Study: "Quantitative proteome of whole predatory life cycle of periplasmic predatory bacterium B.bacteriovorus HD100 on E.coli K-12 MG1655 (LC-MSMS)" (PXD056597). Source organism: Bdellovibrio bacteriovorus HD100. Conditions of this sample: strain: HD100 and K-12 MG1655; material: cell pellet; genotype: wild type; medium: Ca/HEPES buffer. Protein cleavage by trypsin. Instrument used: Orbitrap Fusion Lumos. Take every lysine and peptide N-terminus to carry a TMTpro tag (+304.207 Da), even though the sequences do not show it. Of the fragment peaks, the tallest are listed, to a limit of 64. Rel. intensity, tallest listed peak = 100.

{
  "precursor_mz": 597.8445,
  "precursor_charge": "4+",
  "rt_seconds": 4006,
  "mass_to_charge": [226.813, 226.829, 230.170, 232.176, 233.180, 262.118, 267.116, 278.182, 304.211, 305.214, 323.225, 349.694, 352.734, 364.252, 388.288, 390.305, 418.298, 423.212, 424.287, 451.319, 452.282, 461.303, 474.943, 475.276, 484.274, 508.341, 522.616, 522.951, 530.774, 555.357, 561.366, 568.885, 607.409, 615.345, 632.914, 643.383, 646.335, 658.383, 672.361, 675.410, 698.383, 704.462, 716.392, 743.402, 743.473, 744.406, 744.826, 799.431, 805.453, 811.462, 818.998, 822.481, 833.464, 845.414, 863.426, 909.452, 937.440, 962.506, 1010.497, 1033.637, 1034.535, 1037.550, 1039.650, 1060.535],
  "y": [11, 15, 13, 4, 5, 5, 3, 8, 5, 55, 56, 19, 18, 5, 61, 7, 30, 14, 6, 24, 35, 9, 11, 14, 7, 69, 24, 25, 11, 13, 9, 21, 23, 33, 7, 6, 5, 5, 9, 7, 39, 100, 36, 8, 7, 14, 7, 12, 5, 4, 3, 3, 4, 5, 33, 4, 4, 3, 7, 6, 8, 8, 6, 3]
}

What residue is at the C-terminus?
Lysine, K.

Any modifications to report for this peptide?
Yes. Reportable: oxidation on M4.

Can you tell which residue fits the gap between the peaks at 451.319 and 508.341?
The observed gap, 57.022, agrees with the residue mass of glycine (G), 57.021.

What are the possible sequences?
* FYTM[Oxidation]FNQKPVGK: 0.99

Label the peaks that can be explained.
ion	m/z
internal FN	262.118
y3^2	304.211
whole tag	305.214
y4^2	352.734
a1	424.287
y1	451.319
b1	452.282
y2	508.341
internal QK	561.366
y5^2	568.885
y3	607.409
b2	615.345
y6^2	632.914
internal NQK	675.410
b3-H2O	698.383
y4	704.462
b3	716.392
b4-CH4SO	799.431
internal FNQK	822.481
b4-H2O	845.414
b4	863.426
b5	1010.497
b6-CH4SO	1060.535